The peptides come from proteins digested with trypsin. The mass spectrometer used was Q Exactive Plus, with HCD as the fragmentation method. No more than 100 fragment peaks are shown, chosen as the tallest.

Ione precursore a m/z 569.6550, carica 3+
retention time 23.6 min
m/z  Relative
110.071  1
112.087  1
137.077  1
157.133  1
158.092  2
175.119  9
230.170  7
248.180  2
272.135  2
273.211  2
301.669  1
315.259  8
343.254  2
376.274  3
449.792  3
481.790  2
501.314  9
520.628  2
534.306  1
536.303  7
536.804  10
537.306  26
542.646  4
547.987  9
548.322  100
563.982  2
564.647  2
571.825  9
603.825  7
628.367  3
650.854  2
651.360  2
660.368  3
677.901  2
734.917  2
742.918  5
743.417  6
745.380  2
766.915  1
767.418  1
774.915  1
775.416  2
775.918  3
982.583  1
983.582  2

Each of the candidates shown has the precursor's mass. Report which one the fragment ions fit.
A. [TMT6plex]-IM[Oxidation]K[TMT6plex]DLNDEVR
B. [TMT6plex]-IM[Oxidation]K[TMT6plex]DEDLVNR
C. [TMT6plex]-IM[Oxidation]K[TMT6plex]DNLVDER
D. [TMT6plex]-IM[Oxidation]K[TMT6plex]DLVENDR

Option B, [TMT6plex]-IM[Oxidation]K[TMT6plex]DEDLVNR. Ion types: b and y; matched: 5 for A, 8 for B, 5 for C and 5 for D.

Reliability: 99%
Explained peaks: {"175.119": "y1+", "501.314": "y4+", "745.380": "y6+", "343.254": "b1+", "481.790": "b4++", "603.825": "b6++", "660.368": "b7++", "766.915": "b9++", "158.092": "y1-NH3+", "272.135": "y2-NH3+", "537.306": "b5-H2O++", "651.360": "b7-H2O++", "315.259": "a1+", "548.322": "precursor-CH4SO+++", "563.982": "precursor-NH3+++", "112.087": "R-NH3 immonium", "230.170": "intact tag", "767.418": "b9++ isotope"}